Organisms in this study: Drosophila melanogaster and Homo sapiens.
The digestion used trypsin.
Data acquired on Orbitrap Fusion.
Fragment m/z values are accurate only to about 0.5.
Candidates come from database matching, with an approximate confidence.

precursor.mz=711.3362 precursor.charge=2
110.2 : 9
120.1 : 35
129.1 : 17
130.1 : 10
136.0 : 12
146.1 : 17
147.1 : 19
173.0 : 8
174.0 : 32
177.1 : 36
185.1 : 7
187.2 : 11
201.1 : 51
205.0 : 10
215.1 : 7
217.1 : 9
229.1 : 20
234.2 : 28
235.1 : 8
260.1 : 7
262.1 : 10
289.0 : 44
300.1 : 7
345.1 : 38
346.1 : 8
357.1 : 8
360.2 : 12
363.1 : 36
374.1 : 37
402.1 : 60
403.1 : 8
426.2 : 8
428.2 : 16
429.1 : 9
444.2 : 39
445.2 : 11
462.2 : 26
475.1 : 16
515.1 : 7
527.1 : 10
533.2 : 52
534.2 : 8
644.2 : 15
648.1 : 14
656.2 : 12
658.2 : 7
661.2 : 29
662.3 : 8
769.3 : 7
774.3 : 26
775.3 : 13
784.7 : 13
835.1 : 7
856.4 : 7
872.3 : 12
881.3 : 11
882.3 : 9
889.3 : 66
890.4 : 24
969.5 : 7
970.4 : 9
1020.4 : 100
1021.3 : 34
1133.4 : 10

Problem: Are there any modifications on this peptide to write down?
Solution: Yes, it is modified: acetylation on the N-terminus.

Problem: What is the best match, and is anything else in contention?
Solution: [Acetyl]-MDIMDIQAVESK (prob. 0.99)

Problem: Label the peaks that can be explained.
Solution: 129.1 is y1-H2O | 146.1 is a1 | 147.1 is y1 | 174.0 is b1 | 217.1 is y2-NH3 | 234.2 is y2 | 289.0 is b2 | 345.1 is y3-H2O | 363.1 is y3 | 374.1 is a3 | 402.1 is b3 | 403.1 is b3 iso1 | 444.2 is y4-H2O | 462.2 is y4 | 515.1 is b4-H2O | 533.2 is y5 | 534.2 is y5 iso1 | 644.2 is y6-NH3 | 648.1 is b5 | 661.2 is y6 | 662.3 is y6 iso1 | 774.3 is y7 | 775.3 is y7 iso1 | 872.3 is y8-NH3 or b7-NH3 | 889.3 is y8 or b7 | 1020.4 is y9 | 1021.3 is y9 iso1

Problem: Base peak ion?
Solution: m/z 1020.4, ion y9, the last 9 residues (MDIQAVESK), charge 1+.

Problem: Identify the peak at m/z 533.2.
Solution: m/z 533.2 corresponds to y5, i.e. the last 5 residues (AVESK), charge 1+.

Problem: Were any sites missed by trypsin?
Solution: No.